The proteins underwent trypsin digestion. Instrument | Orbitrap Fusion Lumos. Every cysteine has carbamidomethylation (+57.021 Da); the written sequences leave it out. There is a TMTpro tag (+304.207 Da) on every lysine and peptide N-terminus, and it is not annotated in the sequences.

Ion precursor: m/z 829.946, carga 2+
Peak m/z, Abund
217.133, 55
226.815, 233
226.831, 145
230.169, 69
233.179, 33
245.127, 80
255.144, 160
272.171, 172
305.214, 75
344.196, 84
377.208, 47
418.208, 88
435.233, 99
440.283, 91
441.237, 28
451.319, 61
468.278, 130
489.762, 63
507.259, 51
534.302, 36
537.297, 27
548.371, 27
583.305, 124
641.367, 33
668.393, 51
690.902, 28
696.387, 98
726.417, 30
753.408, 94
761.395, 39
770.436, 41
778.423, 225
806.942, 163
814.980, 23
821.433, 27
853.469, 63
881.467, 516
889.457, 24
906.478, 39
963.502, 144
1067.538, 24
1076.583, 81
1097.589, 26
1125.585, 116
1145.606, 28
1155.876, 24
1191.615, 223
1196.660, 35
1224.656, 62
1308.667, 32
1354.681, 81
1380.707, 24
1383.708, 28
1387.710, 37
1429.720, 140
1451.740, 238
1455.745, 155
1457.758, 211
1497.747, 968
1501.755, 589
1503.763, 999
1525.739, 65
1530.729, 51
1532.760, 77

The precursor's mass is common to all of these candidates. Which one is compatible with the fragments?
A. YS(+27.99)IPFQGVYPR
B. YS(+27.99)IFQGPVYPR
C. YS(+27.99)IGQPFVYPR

Answer: C (YS(+27.99)IGQPFVYPR). The matched b and y ions number 12 for A, 12 for B and 16 for C.

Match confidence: probable
Peak labels: y2-NH3 (255.144), y2 (272.171), cleaved tag (305.214), int(PFV) (344.196), y3-NH3 (418.208), y3 (435.233), a1 (440.283), b1 (468.278), int(PFVY) (507.259), y4 (534.302), b2 (583.305), a3 (668.393), b3 (696.387), b4 (753.408), y6-NH3 (761.395), y6 (778.423), precursor-NH3^2+ (821.433), a5 (853.469), b5 (881.467), y7-NH3 (889.457), y7 (906.478), y8 (963.502), y9 (1076.583), a7 (1097.589), b7 (1125.585), y10 (1191.615), a8 (1196.660), b8 (1224.656), b9 (1387.710)